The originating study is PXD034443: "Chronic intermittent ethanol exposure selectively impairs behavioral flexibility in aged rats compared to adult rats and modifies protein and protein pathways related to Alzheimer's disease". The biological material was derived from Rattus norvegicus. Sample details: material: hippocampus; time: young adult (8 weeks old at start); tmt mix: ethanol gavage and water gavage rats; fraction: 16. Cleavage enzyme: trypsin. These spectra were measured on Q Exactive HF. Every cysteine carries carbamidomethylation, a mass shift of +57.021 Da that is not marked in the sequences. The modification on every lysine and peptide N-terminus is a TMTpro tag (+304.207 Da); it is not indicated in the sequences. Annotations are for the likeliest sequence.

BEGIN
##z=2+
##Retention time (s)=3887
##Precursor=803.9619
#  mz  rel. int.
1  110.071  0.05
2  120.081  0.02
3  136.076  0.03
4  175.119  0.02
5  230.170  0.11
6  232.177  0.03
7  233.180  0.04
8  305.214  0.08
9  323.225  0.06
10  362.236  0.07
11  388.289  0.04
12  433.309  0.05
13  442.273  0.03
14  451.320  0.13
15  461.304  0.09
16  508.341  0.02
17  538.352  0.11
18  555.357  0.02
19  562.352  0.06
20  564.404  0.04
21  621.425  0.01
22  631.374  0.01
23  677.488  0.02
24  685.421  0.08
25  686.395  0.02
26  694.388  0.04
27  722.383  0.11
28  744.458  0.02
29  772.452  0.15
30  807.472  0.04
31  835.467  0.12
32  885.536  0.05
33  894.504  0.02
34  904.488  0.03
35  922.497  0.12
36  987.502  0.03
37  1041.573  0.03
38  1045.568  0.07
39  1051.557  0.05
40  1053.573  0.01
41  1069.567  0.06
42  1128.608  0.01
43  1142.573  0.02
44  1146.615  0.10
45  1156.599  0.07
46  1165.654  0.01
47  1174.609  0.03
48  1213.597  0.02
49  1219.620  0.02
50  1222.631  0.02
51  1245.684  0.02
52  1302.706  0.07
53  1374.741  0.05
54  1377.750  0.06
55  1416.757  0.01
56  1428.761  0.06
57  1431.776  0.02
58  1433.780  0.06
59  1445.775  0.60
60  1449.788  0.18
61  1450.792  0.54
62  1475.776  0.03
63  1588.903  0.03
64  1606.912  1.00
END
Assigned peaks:
Imm-F	120.081
intact tag	305.214
b(1)	362.236
a(2)	433.309
y(1)	451.320
b(2)	461.304
y(2)	538.352
b(3)	562.352
y(3)	685.421
a(4)	694.388
b(4)	722.383
y(4)	772.452
a(5)	807.472
b(5)	835.467
y(5)	885.536
a(6)	894.504
b(6)-H2O	904.488
b(6)	922.497
a(7)	1041.573
y(6)	1045.568
b(7)-H2O	1051.557
b(7)	1069.567
y(7)-H2O	1128.608
y(7)	1146.615
b(8)	1156.599
y(8)	1245.684
precursor	1606.912
Matches:
1. GVTCLSFSK, probability 0.99
Mods: only the fixed ones; Chemical formula: C59[13C]14H121N13[15N]4O20S; Calculated monoisotopic mass: 1605.9046 Da; Precursor mass error: +2.9 ppm; Matched intensity: 54%; Bonds covered: 8 of 8; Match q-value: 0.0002; Species: Rattus norvegicus; Measured neutral mass: 1605.909 Da